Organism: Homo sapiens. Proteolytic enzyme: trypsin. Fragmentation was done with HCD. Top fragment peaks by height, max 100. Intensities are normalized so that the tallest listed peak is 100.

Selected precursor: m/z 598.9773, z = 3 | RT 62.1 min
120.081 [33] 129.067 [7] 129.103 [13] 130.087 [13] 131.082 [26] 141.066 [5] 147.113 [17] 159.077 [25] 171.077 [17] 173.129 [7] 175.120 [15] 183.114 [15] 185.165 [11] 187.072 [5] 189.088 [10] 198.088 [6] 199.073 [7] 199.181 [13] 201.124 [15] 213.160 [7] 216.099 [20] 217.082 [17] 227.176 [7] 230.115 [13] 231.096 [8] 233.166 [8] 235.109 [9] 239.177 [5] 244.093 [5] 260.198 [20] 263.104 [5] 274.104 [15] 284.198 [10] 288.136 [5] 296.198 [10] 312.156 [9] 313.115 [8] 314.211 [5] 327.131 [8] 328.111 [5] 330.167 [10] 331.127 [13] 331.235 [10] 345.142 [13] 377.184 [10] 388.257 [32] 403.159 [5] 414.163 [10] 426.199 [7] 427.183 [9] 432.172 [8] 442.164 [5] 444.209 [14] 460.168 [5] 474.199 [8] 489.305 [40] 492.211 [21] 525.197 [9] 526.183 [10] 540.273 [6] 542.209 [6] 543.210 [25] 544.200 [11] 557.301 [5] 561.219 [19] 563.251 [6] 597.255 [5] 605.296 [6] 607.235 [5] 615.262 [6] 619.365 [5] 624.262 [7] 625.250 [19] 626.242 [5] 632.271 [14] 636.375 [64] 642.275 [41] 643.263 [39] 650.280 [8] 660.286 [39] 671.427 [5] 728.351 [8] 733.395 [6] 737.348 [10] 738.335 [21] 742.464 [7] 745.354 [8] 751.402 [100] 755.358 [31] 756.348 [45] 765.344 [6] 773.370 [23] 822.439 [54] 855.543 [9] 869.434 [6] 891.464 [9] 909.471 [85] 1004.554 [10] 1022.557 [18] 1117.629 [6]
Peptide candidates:
1. TDNTEVLLSADFTGAIK	secure, 99%
Error: +3.0 ppm
Source protein: WD repeat-containing protein 44 (WDR44, Q5JSH3)
Taxon: Homo sapiens
Measured neutral mass: 1793.910 Da
Peak annotations:
| m/z | ion |
|---|---|
| 120.081 | immonium F |
| 129.067 | int GA |
| 129.103 | y1-H2O |
| 130.087 | y1-NH3 |
| 131.082 | int SA-CO |
| 141.066 | int SA-H2O |
| 147.113 | y1 |
| 159.077 | int SA |
| 173.129 | int LS-CO |
| 183.114 | int LS-H2O |
| 185.165 | int VL-CO |
| 187.072 | int AD |
| 189.088 | a2 |
| 198.088 | int NT-H2O |
| 199.073 | b2-H2O |
| 199.181 | int LL-CO |
| 201.124 | int LS |
| 213.160 | int VL |
| 216.099 | int NT |
| 217.082 | b2 |
| 227.176 | int LL |
| 230.115 | int TGA |
| 231.096 | int TE |
| 235.109 | int DF-CO |
| 260.198 | y2 |
| 263.104 | int DF |
| 274.104 | int SAD |
| 312.156 | int TEV-H2O |
| 313.115 | b3-H2O |
| 314.211 | y3-NH3 |
| 327.131 | int NTE-H2O |
| 330.167 | int TEV |
| 331.127 | b3 |
| 331.235 | y3 |
| 345.142 | int NTE |
| 377.184 | int FTGA |
| 388.257 | y4 |
| 414.163 | b4-H2O |
| 432.172 | b4 |
| 444.209 | int NTEV |
| 460.168 | int DNTE |
| 489.305 | y5 |
| 543.210 | b5-H2O |
| 561.219 | b5 |
| 636.375 | y6 |
| 642.275 | b6-H2O |
| 643.263 | b6-NH3 |
| 660.286 | b6 |
| 733.395 | y7-H2O |
| 751.402 | y7 |
| 755.358 | b7-H2O |
| 756.348 | b7-NH3 |
| 773.370 | b7 |
| 822.439 | y8 |
| 869.434 | b8-NH3 |
| 891.464 | y9-H2O |
| 909.471 | y9 |
| 1004.554 | y10-H2O |
| 1022.557 | y10 |
| 1117.629 | y11-H2O |